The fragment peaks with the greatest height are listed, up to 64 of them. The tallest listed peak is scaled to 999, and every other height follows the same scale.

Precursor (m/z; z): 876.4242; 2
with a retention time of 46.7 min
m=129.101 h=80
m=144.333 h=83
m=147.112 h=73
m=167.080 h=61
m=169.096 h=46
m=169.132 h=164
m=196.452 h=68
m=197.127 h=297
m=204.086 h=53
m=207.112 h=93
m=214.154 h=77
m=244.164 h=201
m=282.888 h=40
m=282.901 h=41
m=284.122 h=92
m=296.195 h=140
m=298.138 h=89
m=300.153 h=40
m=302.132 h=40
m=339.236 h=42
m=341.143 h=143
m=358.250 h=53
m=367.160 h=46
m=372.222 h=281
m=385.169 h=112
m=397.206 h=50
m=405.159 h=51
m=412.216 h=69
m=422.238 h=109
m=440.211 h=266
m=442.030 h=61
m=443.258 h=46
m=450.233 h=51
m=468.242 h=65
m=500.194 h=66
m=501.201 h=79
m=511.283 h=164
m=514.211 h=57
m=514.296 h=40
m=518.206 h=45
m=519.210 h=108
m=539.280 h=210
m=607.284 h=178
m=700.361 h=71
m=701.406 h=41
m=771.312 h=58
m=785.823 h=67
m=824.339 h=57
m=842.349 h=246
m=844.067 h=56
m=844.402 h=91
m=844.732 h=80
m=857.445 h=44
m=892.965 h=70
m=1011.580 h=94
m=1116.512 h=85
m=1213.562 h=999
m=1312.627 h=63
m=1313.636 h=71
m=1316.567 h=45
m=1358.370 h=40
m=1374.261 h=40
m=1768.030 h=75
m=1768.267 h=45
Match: GDAPVVPGETEGEAAPAGK - very high
Molecular formula: C74H118N20O29
Precursor mass error: -2.0 ppm
Bonds covered: 9 of 18
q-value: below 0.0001
Protein: WD repeat-containing protein 3 (WDR3, A0A671UHH1)
Measured neutral mass: 1750.834 Da
Order taken from the database: G1-P4, G8-E11, G12-E13, P16-G18
Identified fragments: 129.101 y1-H2O, 147.112 y1, 284.122 int DAP, 296.195 int PVV, 341.143 b4, 372.222 y4, 385.169 int PGET, 412.216 a5, 440.211 b5, 443.258 y5, 511.283 a6, 514.211 int PGETE, 514.296 y6, 539.280 b6, 607.284 y13++, 700.361 y8, 1116.512 y12, 1213.562 y13, 1312.627 y14, 1313.636 y14 isotope

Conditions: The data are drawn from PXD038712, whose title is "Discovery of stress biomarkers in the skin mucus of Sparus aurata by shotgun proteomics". Species: Sparus aurata. Sample details: material: skin mucus; treatment: hypoxia. Digest: trypsin. The mass spectrometer was Q Exactive.